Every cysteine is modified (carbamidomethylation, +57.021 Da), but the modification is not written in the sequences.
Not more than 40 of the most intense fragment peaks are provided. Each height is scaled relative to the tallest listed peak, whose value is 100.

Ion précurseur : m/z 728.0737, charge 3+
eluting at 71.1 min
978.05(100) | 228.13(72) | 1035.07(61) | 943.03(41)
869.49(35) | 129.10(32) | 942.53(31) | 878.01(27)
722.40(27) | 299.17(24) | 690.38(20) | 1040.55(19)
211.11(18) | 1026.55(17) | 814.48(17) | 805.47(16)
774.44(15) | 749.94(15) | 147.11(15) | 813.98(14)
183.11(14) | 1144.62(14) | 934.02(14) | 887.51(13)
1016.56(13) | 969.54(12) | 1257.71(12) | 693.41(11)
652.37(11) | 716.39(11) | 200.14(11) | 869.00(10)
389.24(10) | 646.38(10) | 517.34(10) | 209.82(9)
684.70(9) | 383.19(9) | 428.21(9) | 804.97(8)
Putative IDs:
- INAEQQLKIQELQEKLEK (prob. 0.99)
Mods: none | Chemical formula: C95H164N26O32 | Error: -0.6 ppm | Backbone bonds with an ion: 16 of 17 | Taxon: Homo sapiens | Measured neutral mass: 2181.199 Da
What each peak is: 978.05 y16++ | 228.13 b2 | 1035.07 y17++ | 943.03 y15++ isotope | 869.49 y14-NH3++ | 129.10 y1-H2O | 942.53 y15++ | 878.01 y14++ | 722.40 p-NH3+++ | 299.17 b3 | 690.38 y17+++ | 211.11 b2-NH3 | 1026.55 y17-NH3++ | 814.48 y13++ isotope | 805.47 y13-NH3++ | 774.44 y6 | 749.94 y12++ | 147.11 y1 | 813.98 y13++ | 1144.62 y9 | 934.02 y15-NH3++ | 887.51 y7 | 1016.56 y8 | 969.54 y16-NH3++ | 1257.71 y10 | 693.41 y11++ | 652.37 y16+++ | 200.14 a2 | 869.00 y14-H2O++ | 389.24 y3 | 646.38 y5 | 517.34 y4 | 428.21 b4 | 804.97 y13-H2O++

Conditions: The biological material was derived from Homo sapiens. Experimental condition: material: cultured breast cancer cells; fraction: 01. The digest was prepared with trypsin. The fragmentation method was HCD.